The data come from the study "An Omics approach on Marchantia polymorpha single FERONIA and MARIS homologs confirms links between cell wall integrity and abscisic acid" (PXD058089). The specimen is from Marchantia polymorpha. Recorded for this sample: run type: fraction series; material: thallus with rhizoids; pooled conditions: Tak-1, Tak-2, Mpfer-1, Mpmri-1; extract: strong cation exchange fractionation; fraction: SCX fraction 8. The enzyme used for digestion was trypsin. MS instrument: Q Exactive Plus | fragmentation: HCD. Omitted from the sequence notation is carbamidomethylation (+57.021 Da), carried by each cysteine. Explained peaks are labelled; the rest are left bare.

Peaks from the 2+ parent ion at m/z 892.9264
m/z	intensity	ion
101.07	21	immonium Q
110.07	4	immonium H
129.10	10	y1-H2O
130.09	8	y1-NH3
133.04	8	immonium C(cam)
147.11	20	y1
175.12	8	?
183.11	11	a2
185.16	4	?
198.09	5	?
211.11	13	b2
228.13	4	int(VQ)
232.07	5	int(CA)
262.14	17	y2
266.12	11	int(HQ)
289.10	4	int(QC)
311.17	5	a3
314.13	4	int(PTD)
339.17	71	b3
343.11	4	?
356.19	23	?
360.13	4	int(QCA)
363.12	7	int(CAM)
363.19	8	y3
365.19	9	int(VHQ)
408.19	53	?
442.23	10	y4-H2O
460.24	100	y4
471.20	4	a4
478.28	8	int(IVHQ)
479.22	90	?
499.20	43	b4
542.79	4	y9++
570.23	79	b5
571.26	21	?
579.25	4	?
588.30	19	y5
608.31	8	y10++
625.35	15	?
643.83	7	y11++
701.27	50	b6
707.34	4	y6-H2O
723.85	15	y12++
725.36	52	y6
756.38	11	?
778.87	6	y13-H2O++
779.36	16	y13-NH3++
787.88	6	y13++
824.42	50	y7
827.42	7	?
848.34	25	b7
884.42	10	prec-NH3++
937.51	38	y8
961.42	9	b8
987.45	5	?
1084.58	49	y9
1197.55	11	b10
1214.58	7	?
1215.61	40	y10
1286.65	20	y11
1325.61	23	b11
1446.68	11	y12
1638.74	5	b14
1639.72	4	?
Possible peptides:
1. [-17.0265]-QVQCAMFIVHQPTDK [99%]
PTMs: cyclisation to pyroglutamate on the N-terminus
Theoretical neutral mass: 1783.8386 Da
Mass error: -0.2 ppm
Backbone bonds with an ion: 13 of 14
From protein: Ribulose bisphosphate carboxylase small subunit, chloroplastic (RBCS, A0A176WD83)
Position in protein: 168-182
Neutral mass: 1783.838 Da